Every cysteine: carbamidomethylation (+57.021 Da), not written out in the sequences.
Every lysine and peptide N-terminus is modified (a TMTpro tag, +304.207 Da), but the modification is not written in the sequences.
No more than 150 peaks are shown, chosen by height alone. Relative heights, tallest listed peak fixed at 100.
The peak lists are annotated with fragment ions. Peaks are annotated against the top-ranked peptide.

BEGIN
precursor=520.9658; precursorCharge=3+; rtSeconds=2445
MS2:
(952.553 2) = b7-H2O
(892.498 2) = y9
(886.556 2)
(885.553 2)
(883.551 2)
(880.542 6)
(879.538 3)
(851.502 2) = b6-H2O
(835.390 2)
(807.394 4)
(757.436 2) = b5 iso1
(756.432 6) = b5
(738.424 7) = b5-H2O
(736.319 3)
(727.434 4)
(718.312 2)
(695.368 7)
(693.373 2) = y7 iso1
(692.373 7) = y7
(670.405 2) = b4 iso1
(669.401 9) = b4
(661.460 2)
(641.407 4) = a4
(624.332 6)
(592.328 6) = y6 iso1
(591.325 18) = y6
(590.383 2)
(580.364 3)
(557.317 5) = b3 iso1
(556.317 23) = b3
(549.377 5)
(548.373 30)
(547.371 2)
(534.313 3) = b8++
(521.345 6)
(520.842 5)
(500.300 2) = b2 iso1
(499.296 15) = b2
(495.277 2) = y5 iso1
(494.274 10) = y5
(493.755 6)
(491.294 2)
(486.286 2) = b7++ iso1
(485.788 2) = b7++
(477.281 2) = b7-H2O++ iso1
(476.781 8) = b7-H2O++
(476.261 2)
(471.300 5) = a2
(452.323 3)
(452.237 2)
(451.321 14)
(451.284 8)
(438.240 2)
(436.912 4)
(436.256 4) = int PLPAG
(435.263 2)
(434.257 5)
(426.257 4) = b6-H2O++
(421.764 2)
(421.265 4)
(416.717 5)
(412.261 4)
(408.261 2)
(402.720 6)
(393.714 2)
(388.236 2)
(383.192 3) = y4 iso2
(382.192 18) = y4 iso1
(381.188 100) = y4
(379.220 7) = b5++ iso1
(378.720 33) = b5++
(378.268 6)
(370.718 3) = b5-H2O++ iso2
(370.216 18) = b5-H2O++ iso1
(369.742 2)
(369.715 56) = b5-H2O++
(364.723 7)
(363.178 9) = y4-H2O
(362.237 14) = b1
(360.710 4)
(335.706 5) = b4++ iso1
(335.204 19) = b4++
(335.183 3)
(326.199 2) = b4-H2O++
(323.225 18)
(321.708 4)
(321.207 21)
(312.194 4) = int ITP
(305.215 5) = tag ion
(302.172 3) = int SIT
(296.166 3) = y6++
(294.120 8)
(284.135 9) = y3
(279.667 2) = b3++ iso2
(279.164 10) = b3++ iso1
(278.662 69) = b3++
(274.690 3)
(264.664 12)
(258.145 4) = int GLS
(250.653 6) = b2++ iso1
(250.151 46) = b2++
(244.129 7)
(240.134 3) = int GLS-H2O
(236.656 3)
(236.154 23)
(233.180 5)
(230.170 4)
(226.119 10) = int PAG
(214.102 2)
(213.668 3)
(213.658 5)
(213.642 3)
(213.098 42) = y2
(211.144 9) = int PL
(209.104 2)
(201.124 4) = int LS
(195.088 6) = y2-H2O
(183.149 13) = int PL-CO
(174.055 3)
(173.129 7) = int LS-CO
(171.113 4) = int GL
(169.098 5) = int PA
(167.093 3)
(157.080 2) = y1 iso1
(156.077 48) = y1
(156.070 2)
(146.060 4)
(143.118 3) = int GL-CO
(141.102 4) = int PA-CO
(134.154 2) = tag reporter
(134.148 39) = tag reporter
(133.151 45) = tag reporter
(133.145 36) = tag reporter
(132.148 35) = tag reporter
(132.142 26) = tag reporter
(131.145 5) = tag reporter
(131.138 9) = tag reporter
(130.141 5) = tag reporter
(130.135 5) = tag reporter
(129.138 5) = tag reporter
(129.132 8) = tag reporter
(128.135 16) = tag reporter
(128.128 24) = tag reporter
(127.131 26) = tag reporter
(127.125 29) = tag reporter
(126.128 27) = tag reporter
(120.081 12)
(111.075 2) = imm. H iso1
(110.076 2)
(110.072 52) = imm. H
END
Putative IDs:
1. GHGLSITPLPAGH (confidence 0.99)
Modified residues: only the fixed ones
Molecular formula: C64[13C]7H114N18[15N]2O19
Theoretical neutral mass: 1559.8745 Da
Cleavages seen: 12 of 12
Protein: Cleavage and polyadenylation specificity factor subunit 2 (CPSF2, Q9P2I0)
Residues: 141-153
Protein's organism: Homo sapiens
Precursor neutral mass: 1559.876 Da
Specificity: one end was not made by the enzyme

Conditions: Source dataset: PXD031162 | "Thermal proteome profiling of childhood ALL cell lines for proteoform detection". Derived from Homo sapiens. The protein sample was treated with trypsin for digestion. Spectra were acquired by HCD fragmentation; the instrument was Q Exactive HF.